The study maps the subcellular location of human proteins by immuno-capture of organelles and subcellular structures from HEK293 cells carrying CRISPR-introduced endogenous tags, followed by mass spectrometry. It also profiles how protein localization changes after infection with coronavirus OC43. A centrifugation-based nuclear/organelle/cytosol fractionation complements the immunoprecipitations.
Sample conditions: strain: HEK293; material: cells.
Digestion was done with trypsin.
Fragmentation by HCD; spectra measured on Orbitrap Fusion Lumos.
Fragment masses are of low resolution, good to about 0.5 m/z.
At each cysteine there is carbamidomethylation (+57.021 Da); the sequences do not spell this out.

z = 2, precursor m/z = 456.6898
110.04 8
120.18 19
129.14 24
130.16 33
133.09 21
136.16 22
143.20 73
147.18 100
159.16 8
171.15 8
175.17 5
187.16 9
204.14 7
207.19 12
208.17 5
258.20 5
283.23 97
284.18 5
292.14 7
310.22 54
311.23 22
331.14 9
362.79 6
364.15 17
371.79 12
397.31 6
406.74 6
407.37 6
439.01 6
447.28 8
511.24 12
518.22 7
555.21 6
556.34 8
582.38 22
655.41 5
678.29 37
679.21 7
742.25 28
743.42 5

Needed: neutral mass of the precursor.
911.365 Da, the result of (m/z minus 1.00728) times 2.

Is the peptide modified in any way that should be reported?
Yes. On the peptide: oxidation on M5.

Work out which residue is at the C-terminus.
K (lysine).

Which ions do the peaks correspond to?
y1 147.18; y2 204.14; y3 364.15; y4 511.24; y5 582.38; y6 742.25; y6^2 371.79; b2 171.15; b3 331.14; y1-H2O 129.14; y2-NH3 187.16; a2 143.20; y6+i 743.42

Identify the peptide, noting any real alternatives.
GICAM[+15.9949]CGK, confident

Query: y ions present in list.
y1, y2, y3, y4, y5 and y6.

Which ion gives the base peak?
m/z 147.18: y1, the last residue (K), charge 1+.

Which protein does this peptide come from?
Cysteine-rich PDZ-binding protein (CRIPT, Q9P021, Homo sapiens), residues 81 to 88.